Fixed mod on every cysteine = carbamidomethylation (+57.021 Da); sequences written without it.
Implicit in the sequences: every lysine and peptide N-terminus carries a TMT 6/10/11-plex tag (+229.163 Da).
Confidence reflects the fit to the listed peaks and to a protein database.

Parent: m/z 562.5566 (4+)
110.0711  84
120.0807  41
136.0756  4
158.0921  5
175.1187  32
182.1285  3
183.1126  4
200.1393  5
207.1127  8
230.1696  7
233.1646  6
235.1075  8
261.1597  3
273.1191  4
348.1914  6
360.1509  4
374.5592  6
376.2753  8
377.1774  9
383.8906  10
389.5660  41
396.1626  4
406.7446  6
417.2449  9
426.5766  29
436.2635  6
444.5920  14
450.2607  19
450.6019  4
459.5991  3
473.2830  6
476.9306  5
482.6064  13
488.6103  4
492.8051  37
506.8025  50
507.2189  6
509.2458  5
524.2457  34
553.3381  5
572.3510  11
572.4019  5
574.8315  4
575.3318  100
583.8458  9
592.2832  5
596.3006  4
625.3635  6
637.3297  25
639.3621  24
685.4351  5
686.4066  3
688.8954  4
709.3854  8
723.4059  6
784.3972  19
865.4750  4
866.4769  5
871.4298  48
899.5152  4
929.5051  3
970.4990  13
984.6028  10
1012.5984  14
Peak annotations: [(110.0711, "immonium H"), (120.0807, "immonium F"), (158.0921, "y1-NH3"), (175.1187, "y1"), (207.1127, "int(SF-CO)"), (230.1696, "intact tag"), (233.1646, "int(FL-CO)"), (235.1075, "int(SF)"), (261.1597, "int(FL)"), (273.1191, "y2-NH3"), (348.1914, "int(SFL)"), (360.1509, "y3-NH3"), (377.1774, "y3"), (383.8906, "b8^3"), (406.7446, "b5^2"), (426.5766, "b9^3"), (450.2607, "b6^2"), (459.5991, "b10^3"), (488.6103, "b11^3"), (506.8025, "b7^2"), (507.2189, "y4-NH3"), (524.2457, "y4"), (575.3318, "b8^2"), (637.3297, "y5"), (639.3621, "b9^2"), (688.8954, "b10^2"), (723.4059, "b11-H2O^2"), (784.3972, "y6"), (871.4298, "y7"), (899.5152, "b6"), (970.4990, "y8"), (984.6028, "a7"), (1012.5984, "b7")]
Matches:
#1 SLRPESLHQVSFLFSDR (0.99)
Share of listed intensity explained: 72%
Cleavage: one end was not made by the enzyme

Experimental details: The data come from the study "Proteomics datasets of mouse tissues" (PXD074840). The material is from Mus musculus. The sample: strain: C57BL/6N; sex: male and female mixed in TMT set. Protease used: trypsin. The peptide ions were fragmented by HCD; the mass spectrometer was Orbitrap Exploris 240.